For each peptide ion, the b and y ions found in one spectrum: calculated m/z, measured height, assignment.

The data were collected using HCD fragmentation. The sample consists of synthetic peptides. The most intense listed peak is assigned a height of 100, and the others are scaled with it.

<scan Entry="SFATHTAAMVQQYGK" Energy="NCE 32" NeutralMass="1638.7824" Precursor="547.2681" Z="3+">
<MZ>147.113 204.134 235.108 306.145 312.161 323.153 358.672 361.695 367.198 394.190 407.193 427.215 459.711 495.256 498.253 509.245 544.251 617.306 623.315 637.303 645.299 667.830 703.348 716.336 722.383 776.882 787.373 853.424 918.414 924.461 995.498 1017.482 1096.546 1145.541 1233.604</MZ>
<rel_int>34 47 45 4 4 3 2 10 59 5 2 2 2 38 2 2 8 37 74 2 11 10 54 24 70 9 100 27 46 32 29 8 29 3 3</rel_int>
<annotation>"y1" "y2" "b2" "b3" "y5++" "b6++" "b7++" "y6++" "y3" "b8++" "b4" "y7++" "b9++" "y4" "y9++" "b10++" "b5" "y11++" "y5" "b12++" "b6" "y12++" "y13++" "b7" "y6" "y14++" "b8" "y7" "b9" "y8" "y9" "b10" "y10" "b11" "y11"</annotation>
</scan>

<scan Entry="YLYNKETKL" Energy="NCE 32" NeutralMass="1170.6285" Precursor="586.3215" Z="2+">
<MZ>132.102 260.197 277.155 361.245 366.716 406.203 448.248 490.287 504.790 520.774 554.261 618.382 682.356 732.425 811.398 895.488 912.446 1008.572</MZ>
<rel_int>5 14 56 15 2 11 26 9 24 3 2 18 2 31 11 100 8 15</rel_int>
<annotation>"y1" "y2" "b2" "y3" "y6++" "b6++" "y7++" "y4" "y8++" "b8++" "b4" "y5" "b5" "y6" "b6" "y7" "b7" "y8"</annotation>
</scan>

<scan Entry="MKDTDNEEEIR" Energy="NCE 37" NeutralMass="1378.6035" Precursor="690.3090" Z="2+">
<MZ>175.119 260.143 288.203 375.170 417.246 546.288 624.789 675.331 789.374 904.401 1005.448 1120.475 1248.570</MZ>
<rel_int>32 13 33 10 11 16 12 18 40 17 48 100 6</rel_int>
<annotation>"y1" "b2" "y2" "b3" "y3" "y4" "y10++" "y5" "y6" "y7" "y8" "y9" "y10"</annotation>
</scan>

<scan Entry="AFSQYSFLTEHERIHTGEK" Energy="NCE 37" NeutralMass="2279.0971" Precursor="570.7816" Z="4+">
<MZ>147.113 219.113 306.145 333.177 434.225 485.259 532.943 553.789 618.310 668.834 684.367 725.376 798.910 840.469 842.426 923.947 969.511 1106.570 1235.613 1336.660</MZ>
<rel_int>64 70 11 59 78 13 10 52 41 99 10 74 71 23 100 83 25 35 14 30</rel_int>
<annotation>"y1" "b2" "b3" "y3" "y4" "y8++" "y13+++" "y9++" "y10++" "y11++" "y6" "y12++" "y13++" "y7" "y14++" "b15++" "y8" "y9" "y10" "y11"</annotation>
</scan>